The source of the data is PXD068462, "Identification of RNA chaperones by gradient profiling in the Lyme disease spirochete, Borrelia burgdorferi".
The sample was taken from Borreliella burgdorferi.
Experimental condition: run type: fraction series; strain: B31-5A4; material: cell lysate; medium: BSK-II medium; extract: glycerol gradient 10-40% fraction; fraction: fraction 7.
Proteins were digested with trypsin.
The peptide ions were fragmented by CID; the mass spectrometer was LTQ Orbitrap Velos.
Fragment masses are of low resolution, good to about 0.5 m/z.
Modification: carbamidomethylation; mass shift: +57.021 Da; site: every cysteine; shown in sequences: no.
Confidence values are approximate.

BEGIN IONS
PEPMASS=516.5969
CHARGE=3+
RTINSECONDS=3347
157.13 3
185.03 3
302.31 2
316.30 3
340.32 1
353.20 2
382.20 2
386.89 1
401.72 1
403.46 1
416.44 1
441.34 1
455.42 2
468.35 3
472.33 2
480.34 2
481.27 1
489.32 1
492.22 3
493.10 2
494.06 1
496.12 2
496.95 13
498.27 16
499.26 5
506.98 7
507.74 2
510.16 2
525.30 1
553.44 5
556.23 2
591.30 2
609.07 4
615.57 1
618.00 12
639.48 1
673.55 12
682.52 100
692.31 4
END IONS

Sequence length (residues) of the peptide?
Residues: 13.

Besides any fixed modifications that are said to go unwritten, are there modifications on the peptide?
Nope.

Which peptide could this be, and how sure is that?
- AIEELGYYHPVEK 99%

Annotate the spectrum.
a_2 = 157.13 | b_2 = 185.03 | y_7 2+ = 468.35 | y_8 2+ = 496.95 | y_9 2+ = 553.44 | y_10 2+ = 618.00 | y_11-H2O 2+ = 673.55 | y_11 2+ = 682.52 | b_12-H2O 2+ = 692.31

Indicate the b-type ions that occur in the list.
b2.